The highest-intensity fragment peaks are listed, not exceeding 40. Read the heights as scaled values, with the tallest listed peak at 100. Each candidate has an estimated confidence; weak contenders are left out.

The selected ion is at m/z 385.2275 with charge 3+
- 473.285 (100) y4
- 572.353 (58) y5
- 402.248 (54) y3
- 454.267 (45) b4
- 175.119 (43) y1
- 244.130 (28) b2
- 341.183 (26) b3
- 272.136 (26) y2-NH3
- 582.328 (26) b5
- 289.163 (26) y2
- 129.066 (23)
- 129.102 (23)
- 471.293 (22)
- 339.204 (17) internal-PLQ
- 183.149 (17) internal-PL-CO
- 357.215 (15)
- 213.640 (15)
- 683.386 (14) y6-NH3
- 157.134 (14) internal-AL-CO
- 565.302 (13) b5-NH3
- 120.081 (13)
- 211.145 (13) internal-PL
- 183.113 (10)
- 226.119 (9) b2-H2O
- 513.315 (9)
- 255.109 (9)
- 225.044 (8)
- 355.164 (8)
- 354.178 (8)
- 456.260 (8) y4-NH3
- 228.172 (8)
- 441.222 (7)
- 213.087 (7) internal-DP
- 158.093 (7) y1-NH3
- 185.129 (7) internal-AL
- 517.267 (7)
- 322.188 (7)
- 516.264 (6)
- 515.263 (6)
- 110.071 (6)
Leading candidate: KDPLQVALNR (prob. 99%)
Formula: C50H88N16O15; Explained intensity: 72%; Backbone bonds with an ion: 8 of 9; Protein match: Mas-related G-protein coupled receptor member G (Mrgprg, Q91ZB5); Position in protein: 260-269; Protein's organism: Mus musculus

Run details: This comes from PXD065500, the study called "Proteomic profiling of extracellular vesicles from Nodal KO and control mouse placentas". Source species: Mus musculus. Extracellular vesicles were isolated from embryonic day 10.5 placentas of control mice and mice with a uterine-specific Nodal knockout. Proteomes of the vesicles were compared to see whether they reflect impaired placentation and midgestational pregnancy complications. Sample details: material: placental extracellular vesicles; time: embryonic day 10.5; extract: size exclusion chromatography EVs, gel band. Digestion of the proteins employed trypsin. The experiment used Orbitrap Fusion as its mass spectrometer.